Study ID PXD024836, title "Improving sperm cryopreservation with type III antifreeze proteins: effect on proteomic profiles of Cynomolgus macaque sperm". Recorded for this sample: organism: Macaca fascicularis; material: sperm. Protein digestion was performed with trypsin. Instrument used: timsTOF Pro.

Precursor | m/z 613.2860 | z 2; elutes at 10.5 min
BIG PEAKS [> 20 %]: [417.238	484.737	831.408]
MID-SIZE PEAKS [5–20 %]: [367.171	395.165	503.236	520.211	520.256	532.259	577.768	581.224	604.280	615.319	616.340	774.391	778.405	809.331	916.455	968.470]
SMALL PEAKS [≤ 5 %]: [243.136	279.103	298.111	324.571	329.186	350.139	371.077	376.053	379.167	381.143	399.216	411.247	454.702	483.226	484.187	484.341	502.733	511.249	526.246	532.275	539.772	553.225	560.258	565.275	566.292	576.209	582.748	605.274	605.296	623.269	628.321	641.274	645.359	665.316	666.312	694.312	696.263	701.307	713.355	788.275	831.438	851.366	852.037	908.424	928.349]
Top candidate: ADAHGELDLER [99%]
Modifications: none; Molecular formula: C50H80N16O20; Theoretical neutral mass: 1224.5735 Da; Mass error: -13.1 ppm; Matched intensity: 60%; Bonds covered: 8 of 10; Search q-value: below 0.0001; Observed mass: 1224.557 Da; Order taken from the database: L9-R11
Ion assignments: y3 417.238 | y4 532.275 | y5 645.359 | y6 774.391 | y7 831.408 | y8 968.470 | y8^2+ 484.737 | y9^2+ 520.256 | y10^2+ 577.768 | b4 395.165 | b6 581.224 | b7 694.312 | b8 809.331 | y5-NH3 628.321 | y9-H2O^2+ 511.249 | a4 367.171 | a7 666.312 | precursor-H2O^2+ 604.280